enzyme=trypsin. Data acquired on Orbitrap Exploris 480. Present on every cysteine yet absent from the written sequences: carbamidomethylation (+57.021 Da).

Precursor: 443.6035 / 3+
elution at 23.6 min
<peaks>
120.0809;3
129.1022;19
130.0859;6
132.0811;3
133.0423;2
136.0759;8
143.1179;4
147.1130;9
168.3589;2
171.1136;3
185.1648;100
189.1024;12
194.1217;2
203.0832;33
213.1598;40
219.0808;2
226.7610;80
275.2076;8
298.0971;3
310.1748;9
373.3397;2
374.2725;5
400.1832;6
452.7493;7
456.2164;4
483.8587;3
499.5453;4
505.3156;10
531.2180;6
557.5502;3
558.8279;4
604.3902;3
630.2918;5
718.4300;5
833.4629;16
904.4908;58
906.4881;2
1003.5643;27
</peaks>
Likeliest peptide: LVIVADNVMVKK
P(correct): 99%
Close rivals: nothing close
PTMs: none
Chemical formula: C60H109N15O16S
Precursor error: -0.8 ppm
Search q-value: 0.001
Cleavage: one end was not made by the enzyme
Fragment matches:
mz,ion
185.1648,a2
904.4908,y8
213.1598,b2
1003.5643,y9
129.1022,y1-H2O
833.4629,y7
505.3156,y4
147.1130,y1
275.2076,y2
452.7493,y8^2
130.0859,y1-NH3
400.1832,internal-VADN
718.4300,y6
374.2725,y3
143.1179,internal-VA-CO
558.8279,y10^2
171.1136,internal-VA
604.3902,y5